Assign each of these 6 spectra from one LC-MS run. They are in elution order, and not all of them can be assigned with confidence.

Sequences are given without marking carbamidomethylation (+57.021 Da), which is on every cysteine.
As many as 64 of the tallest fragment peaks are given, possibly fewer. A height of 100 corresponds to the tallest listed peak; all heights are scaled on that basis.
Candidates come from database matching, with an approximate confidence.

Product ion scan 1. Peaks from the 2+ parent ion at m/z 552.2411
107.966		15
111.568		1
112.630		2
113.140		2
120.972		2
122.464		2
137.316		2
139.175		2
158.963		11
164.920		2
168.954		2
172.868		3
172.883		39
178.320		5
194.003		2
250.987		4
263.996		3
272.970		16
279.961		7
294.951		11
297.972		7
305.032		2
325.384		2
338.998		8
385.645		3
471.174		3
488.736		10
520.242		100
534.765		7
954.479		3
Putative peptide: no confident match

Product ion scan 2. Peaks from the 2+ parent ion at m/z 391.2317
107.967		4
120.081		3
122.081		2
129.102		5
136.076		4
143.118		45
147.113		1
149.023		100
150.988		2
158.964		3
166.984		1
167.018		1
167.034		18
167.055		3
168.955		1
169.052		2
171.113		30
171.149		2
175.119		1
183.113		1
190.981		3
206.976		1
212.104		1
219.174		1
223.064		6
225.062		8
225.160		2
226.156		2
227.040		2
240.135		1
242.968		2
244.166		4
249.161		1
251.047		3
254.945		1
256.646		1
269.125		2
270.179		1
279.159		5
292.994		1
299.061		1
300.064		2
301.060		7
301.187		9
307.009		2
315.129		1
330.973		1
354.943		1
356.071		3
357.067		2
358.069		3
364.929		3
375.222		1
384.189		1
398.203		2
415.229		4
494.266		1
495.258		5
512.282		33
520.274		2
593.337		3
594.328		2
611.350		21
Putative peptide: VAVPNPGK (80%) / anything else (20%)
Fragment ions:
129.102 y1-H2O
143.118 a2
147.113 y1
171.113 b2
256.646 y5++
269.125 int. NPG
270.179 b3
301.187 y3
398.203 y4-NH3
415.229 y4
495.258 y5-NH3
512.282 y5
594.328 y6-NH3
611.350 y6

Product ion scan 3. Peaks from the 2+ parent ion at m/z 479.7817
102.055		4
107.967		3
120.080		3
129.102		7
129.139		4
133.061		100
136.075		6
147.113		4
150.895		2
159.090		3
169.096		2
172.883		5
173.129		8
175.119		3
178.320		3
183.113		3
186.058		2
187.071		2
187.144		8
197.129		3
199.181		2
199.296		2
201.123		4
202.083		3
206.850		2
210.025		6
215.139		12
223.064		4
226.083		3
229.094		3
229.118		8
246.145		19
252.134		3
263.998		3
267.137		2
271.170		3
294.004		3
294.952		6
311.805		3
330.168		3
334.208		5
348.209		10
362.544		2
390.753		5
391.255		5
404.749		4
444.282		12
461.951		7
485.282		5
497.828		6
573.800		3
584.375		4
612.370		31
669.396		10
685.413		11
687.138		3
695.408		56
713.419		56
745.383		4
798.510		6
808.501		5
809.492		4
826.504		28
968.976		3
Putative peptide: no reliable match

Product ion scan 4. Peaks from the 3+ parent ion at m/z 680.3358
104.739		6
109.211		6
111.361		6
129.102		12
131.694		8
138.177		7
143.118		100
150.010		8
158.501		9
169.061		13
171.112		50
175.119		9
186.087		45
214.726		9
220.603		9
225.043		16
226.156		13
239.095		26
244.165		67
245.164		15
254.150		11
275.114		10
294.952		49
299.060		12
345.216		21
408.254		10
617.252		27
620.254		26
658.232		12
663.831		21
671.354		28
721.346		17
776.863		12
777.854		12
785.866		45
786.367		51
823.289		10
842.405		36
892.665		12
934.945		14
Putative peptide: GIGQIEDTGETEHEVVTPK (90%)
Bonds covered: 7 of 18; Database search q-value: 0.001; Order not shown by the fragments: G1-I2, G3-Q4, T8-V16, P18-K19
Fragment ions:
129.102 y1-H2O
143.118 a2
171.112 b2
186.087 int. GQ
226.156 y2-H2O
244.165 y2
345.216 y3
663.831 y12++
721.346 y13++
776.863 y14-H2O++
785.866 y14++
786.367 y14++ iso1
842.405 y15++
934.945 y17++

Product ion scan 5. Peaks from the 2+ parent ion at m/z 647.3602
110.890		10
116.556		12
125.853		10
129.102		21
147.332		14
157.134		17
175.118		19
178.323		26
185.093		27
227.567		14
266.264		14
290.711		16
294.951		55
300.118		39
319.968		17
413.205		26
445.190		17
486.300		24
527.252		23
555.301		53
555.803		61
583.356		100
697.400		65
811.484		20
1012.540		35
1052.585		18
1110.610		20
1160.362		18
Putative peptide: none found

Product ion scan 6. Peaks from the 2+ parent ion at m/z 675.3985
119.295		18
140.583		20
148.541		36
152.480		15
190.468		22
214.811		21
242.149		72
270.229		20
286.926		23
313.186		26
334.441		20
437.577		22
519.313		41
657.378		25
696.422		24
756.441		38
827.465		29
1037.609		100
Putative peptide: AGIAPLAVQVTGPR (90%)
Bonds covered: 5 of 13; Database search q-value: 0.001; Order not shown by the fragments: A1-I3, P5-L6, Q9-R14
Fragment ions:
242.149 b3
313.186 b4
519.313 y10++
657.378 y6
756.441 y7
827.465 y8
1037.609 y10

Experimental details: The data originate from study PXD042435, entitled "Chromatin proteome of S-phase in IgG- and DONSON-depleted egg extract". Source organism: Xenopus laevis. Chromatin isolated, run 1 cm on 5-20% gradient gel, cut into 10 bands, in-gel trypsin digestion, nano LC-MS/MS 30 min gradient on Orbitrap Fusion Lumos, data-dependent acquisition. Recorded for this sample: material: egg extract replicating chromatin; fraction: band 03. Digestion: trypsin. Mass spectrometer used: Orbitrap Fusion Lumos.